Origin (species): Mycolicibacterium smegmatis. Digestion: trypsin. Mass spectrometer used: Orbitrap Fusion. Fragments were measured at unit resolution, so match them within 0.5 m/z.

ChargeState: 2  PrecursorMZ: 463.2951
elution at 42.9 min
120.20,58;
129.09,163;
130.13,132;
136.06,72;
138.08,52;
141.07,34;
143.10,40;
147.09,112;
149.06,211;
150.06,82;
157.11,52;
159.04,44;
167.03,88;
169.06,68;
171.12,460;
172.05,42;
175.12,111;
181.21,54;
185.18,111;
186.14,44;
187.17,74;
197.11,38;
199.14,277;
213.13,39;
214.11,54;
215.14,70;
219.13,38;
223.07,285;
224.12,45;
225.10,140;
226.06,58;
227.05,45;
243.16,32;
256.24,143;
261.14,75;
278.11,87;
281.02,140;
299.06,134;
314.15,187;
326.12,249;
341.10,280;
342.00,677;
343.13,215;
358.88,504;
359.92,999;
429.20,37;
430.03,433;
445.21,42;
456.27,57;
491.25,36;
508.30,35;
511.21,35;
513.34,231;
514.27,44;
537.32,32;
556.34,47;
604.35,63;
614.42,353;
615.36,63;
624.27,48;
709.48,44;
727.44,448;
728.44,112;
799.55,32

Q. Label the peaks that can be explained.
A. y1 at 175.12, y4 at 456.27, y5 at 513.34, y6 at 614.42, y7 at 727.44, b2 at 199.14, y1-H2O at 157.11, y3-NH3 at 326.12, y7-H2O at 709.48, b2-H2O at 181.21, a2 at 171.12, y5 13C at 514.27, y6 13C at 615.36, y7 13C at 728.44

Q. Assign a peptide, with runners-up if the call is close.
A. VVLTGIPAR
Estimated probability: 0.99